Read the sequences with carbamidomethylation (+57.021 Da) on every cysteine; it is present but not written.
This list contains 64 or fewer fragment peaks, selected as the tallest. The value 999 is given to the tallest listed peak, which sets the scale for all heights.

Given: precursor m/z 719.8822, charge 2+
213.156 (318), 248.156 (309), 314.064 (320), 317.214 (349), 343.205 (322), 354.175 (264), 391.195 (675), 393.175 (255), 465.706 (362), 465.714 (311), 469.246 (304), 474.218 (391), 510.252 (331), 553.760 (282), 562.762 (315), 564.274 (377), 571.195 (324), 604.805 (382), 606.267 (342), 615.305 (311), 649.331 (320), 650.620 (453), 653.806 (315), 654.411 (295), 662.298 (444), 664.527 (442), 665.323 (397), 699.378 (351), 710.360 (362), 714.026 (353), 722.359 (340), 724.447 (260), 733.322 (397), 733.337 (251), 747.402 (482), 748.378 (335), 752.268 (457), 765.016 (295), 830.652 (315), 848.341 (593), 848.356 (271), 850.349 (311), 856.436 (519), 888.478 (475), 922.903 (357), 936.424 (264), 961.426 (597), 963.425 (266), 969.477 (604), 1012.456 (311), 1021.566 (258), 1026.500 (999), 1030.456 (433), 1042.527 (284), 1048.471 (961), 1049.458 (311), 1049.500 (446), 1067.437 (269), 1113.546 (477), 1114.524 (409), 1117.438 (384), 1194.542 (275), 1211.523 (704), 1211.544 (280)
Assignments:
ion	m/z
y3 +GLK	317.21
y9	969.48
y10 +G	1026.50
y11 +S	1113.55
b2 +IV	213.16
y12-H2O 2+	604.81
Putative peptide: IVLSGGSTMYP[+15.9949]GLK
Chance of being right: 0.35
Also possible: IVLSGGSTM[+15.9949]YPGLK, probability 0.30; other, probability 0.35
Positional isomers that this scan does not fully resolve.
Measured neutral mass: 1437.750 Da

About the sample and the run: Sample organism: Candidatus Lokiarchaeum ossiferum. The sample: material: formaldehyde-crosslinked cell lysate; treatment: anti-Lokiactin antibody pull-down; extract: immunoprecipitation, on-bead digest. Cleavage enzyme: trypsin. The mass spectrometer used for acquisition was timsTOF HT.